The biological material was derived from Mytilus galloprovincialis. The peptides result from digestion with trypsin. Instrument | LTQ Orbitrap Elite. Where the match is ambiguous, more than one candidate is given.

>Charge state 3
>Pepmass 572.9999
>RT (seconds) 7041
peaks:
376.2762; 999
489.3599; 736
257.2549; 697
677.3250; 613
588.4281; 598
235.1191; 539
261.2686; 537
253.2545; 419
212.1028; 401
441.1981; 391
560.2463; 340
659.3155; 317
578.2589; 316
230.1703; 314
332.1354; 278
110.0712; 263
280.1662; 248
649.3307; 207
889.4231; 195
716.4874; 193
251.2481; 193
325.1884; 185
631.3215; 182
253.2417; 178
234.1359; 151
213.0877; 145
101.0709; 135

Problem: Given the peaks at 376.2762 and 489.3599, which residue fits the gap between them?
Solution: The two peaks differ by 113.0837; this matches leucine or isoleucine (L/I), residue mass 113.0841.

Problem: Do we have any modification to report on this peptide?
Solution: Yes, this peptide has a TMT 6/10/11-plex tag on K13.

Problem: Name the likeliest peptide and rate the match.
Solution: HPDIDVPNLQVIK(tmt)
Reliability: very high, 99%
Other possibilities: none

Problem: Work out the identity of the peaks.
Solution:
376.2762 y1
489.3599 y2
588.4281 y3
716.4874 y4
235.1191 b2
578.2589 b5
677.3250 b6
332.1354 b3-H2O
560.2463 b5-H2O
659.3155 b6-H2O
649.3307 a6
212.1028 int(PN)
213.0877 int(PD)
325.1884 int(PNL)
441.1981 int(PDID)
101.0709 imm(Q)
110.0712 imm(H)
230.1703 tag ion

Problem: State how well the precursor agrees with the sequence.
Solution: Theoretical m/z 572.9997; mass error +0.3 ppm.